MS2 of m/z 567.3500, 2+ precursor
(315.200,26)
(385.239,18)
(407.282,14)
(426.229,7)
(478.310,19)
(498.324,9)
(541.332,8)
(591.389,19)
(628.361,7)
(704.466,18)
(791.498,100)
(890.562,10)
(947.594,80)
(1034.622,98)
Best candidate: VSGVSLLALFK
Posterior probability: 0.99
PTMs: none | Monoisotopic mass: 1132.6856 Da | Precursor error: -0.1 ppm | Explained intensity: 80% | Bond coverage: 7 of 10 | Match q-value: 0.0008 | Measured neutral mass: 1132.685 Da | Residues the ladder does not order: A8-K11
Peaks accounted for: y4 478.31, y5 591.39, y6 704.47, y7 791.50, y8 890.56, y9 947.59, y10 1034.62

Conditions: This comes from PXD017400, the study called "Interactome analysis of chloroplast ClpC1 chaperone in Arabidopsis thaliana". Sample species: Arabidopsis thaliana. Conditions of this sample: material: rosette leaf, StrepTactin affinity eluate. The digestion used trypsin. These spectra were measured on Q Exactive.